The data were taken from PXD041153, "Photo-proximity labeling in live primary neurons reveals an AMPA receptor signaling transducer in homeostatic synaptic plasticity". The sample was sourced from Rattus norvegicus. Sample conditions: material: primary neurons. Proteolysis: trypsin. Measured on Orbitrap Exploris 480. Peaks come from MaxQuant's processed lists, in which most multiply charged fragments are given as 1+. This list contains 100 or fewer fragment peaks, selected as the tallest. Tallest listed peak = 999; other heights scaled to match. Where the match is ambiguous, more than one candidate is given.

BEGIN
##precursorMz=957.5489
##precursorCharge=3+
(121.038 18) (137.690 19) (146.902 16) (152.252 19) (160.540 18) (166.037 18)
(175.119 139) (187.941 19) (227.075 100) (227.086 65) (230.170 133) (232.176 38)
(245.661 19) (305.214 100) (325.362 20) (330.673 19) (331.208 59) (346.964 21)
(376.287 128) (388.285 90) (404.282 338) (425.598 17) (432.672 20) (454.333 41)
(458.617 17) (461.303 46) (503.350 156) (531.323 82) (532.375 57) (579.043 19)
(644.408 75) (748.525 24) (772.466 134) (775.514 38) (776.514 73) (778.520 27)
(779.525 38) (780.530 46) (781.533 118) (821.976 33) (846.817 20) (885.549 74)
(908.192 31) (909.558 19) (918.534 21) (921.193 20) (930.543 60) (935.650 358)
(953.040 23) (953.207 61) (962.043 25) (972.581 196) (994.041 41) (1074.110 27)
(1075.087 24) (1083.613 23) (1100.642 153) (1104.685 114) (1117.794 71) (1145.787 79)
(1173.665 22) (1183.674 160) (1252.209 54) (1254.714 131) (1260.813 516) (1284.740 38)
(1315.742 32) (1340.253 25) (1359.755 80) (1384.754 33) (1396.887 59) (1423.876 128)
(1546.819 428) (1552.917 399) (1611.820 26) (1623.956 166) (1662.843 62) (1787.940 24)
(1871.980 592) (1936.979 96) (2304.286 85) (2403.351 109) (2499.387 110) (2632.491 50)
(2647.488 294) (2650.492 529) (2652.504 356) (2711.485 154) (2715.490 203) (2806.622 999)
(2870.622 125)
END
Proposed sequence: [+304.2071]-VVK[+304.2071]PLDYEAM[+15.9949]QSLQLSIGVR
Confidence: 0.99
Theoretical neutral mass: 2869.6232 Da
Precursor error: +0.6 ppm
Intensity explained: 50%
Protein: Desmoglein-1 (DSG1, Q02413)
Protein positions: 333-352
Observed mass: 2869.625 Da
Order taken from the database: P4-L5, S16-I17, G18-V19
Ion assignments: 175.119 [y1], 305.214 [whole tag], 331.208 [y3], 376.287 [a1], 404.282 [b1], 503.350 [b2], 531.323 [y5], 644.408 [y6], 772.466 [y7], 885.549 [y8], 935.650 [b3], 972.581 [y9], 1083.613 [y10-NH3], 1100.642 [y10], 1117.794 [a5], 1145.787 [b5], 1183.674 [y11-CH4SO], 1254.714 [y12-CH4SO], 1260.813 [b6], 1340.253 [b19-NH3++], 1423.876 [b7], 1546.819 [y14-CH4SO], 1552.917 [b8], 1623.956 [b9], 1871.980 [y17-CH4SO], 2304.286 [y18-CH4SO], 2403.351 [y19-CH4SO], 2870.622 [parent]